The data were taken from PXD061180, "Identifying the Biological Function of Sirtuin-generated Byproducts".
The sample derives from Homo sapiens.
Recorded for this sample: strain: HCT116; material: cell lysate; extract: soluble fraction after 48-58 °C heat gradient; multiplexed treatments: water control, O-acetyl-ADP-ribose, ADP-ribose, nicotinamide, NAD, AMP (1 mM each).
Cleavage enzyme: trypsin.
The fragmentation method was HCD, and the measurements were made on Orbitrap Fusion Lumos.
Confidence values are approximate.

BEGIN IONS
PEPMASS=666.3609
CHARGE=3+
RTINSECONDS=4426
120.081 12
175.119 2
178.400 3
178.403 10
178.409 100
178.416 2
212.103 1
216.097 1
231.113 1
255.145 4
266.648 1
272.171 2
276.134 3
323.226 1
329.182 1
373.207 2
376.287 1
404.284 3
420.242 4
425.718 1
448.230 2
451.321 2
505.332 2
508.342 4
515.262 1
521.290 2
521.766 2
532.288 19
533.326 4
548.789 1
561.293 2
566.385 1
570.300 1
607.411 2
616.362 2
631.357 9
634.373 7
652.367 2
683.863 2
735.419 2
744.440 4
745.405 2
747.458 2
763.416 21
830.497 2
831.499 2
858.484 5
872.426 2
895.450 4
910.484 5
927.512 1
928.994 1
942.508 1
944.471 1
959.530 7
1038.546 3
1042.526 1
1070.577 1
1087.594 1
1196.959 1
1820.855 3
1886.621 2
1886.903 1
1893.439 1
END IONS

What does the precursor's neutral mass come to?
1996.061 Da [(m/z − 1.00728) × 3].

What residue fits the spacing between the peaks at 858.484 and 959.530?
Peak-to-peak difference 101.046; matches threonine (T), residue mass 101.048.

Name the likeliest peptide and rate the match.
1) [TMTpro]-DLTEFQTNLVPYPR - very strong, 99%

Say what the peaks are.
mz,ion
120.081,imm(F)
175.119,y(1)
255.145,y(2)-NH3
266.648,y(4)²⁺
272.171,y(2)
329.182,internal TNL
420.242,b(1)
505.332,a(2)
515.262,y(4)-NH3
532.288,y(4)
533.326,b(2)
616.362,b(3)-H2O
631.357,y(5)
634.373,b(3)
735.419,a(4)
744.440,y(6)
745.405,b(4)-H2O
763.416,b(4)
858.484,y(7)
910.484,b(5)
942.508,y(8)-NH3
959.530,y(8)
1038.546,b(6)
1087.594,y(9)

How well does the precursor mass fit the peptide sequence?
The error is +0.9 ppm relative to the theoretical m/z of 666.3603.